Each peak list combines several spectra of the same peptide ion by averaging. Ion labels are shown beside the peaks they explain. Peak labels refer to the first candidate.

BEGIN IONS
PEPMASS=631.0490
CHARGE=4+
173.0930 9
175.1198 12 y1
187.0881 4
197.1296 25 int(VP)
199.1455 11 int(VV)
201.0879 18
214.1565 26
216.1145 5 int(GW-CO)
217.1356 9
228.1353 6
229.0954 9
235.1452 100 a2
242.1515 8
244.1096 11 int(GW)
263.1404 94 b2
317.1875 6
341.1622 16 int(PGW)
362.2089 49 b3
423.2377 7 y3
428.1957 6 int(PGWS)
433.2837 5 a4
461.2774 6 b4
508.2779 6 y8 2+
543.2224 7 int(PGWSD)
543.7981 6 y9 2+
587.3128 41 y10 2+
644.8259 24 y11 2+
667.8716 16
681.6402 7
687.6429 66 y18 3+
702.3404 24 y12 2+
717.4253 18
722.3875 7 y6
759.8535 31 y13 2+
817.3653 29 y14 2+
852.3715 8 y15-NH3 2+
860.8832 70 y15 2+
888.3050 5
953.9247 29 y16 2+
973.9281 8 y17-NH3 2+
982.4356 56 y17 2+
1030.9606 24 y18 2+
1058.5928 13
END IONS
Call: YVVVPGWSDDDDSAHRLGEFTR
ID confidence: confident
Modified residues: none
Elemental formula: C111H161N31O37
Calculated mass: 2520.1670 Da
Intensity explained: 83%
Bonds covered: 16 of 21
From protein: Pyruvate formate-lyase 1-activating enzyme (pflA, P0A9N4)
Location: 168-189
Species: Escherichia coli
Residues whose order the peaks leave open: Y1-V2, H15-R16, L17-E19, F20-T21

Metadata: Taxonomy: Escherichia coli. The fragmentation method was HCD.